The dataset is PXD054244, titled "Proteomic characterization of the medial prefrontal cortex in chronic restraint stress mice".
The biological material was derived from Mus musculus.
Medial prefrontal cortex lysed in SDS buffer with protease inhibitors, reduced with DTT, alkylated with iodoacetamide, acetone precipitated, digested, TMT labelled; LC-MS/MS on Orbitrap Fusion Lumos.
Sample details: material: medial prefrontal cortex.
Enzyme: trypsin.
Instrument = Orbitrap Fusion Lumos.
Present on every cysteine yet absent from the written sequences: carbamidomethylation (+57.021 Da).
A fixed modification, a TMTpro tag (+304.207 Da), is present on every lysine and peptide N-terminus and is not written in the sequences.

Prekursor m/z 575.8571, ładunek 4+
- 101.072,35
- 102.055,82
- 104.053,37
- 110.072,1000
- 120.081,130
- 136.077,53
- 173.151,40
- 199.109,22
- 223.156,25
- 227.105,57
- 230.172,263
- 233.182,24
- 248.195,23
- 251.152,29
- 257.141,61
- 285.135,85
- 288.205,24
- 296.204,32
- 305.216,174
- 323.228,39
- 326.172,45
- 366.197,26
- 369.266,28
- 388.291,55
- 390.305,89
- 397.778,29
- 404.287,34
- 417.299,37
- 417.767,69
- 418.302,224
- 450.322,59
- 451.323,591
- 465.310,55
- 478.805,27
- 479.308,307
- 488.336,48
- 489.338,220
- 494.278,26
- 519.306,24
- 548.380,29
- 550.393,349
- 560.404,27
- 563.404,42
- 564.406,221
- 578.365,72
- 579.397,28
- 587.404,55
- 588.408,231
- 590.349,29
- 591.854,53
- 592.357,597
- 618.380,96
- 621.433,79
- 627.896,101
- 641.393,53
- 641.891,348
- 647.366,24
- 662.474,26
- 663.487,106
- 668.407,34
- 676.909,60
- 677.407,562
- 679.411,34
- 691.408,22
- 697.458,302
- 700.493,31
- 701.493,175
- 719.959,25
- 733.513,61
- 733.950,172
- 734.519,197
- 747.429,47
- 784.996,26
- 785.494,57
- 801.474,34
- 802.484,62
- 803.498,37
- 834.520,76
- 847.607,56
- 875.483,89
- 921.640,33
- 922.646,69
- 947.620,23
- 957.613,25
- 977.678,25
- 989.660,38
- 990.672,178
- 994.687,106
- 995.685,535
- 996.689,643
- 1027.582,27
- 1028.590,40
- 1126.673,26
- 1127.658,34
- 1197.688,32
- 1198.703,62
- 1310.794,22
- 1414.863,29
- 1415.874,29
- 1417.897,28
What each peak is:
* 451.323 = y1 +K
* 550.393 = y2 +V
* 697.458 = y3 +F
* 834.520 = y4 +H
* 417.767 = y4^2
* 947.620 = y5 +L
* 369.266 = b1^2 +K
* 397.778 = b2^2 +G
* 957.613 = b3 +Y
* 479.308 = b3^2
* 592.357 = b5^2 +PE
* 641.891 = b6^2 +V
* 677.407 = b7^2 +A
* 733.950 = b8^2 +L
* 802.484 = b9^2 +H
* 668.407 = b7-H2O^2
* 199.109 = internal PE-CO
* 223.156 = internal LH-CO
* 227.105 = internal PE
* 251.152 = internal LH
* 257.141 = internal HF-CO
* 285.135 = internal HF
* 326.172 = internal PEV
* 102.055 = imm(E)
* 110.072 = imm(H)
* 120.081 = imm(F)
* 136.077 = imm(Y)
* 305.216 = tag ion
Candidate: KGYPEVALHFVK
Confidence in the match: confident, 99%
Molecular formula: C91[13C]21H177N19[15N]6O25; Monoisotopic mass: 2299.3874 Da; Precursor error: +5.2 ppm; Matched intensity: 49%; Bonds covered: 10 of 11; Source protein: Coatomer subunit alpha (Copa, Q8CIE6); Position in protein: 632-643